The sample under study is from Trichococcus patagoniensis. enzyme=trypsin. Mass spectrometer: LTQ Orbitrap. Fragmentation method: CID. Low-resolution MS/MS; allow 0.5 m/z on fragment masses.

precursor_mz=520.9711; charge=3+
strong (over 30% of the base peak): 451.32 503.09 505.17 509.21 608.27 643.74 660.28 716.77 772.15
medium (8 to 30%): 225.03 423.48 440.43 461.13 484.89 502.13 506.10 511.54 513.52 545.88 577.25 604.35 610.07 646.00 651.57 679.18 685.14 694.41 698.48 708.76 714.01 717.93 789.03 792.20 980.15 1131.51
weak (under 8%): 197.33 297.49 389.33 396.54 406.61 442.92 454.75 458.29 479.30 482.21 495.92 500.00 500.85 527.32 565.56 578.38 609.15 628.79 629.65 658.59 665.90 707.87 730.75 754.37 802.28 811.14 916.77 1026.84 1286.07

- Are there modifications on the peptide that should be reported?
  Nope.

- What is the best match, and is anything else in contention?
  KLTSVDKANVLASSK, almost certain

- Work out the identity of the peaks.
  505.17 y5, 789.03 y8, 1131.51 y11, 610.07 y12²⁺, 660.28 y13²⁺, 440.43 y13³⁺, 716.77 y14²⁺, 772.15 b7, 479.30 b9²⁺, 651.57 y13-NH3²⁺ or y13-H2O²⁺, 506.10 y5 13C

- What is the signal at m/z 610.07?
  m/z 610.07, ion y12²⁺, the last 12 residues (SVDKANVLASSK), charge 2+.

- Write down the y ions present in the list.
  y5, y8, y11, y12, y13 and y14.

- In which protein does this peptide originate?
  3-isopropylmalate dehydrogenase (leuB, A0A2T5IAW4), residues 179 to 193.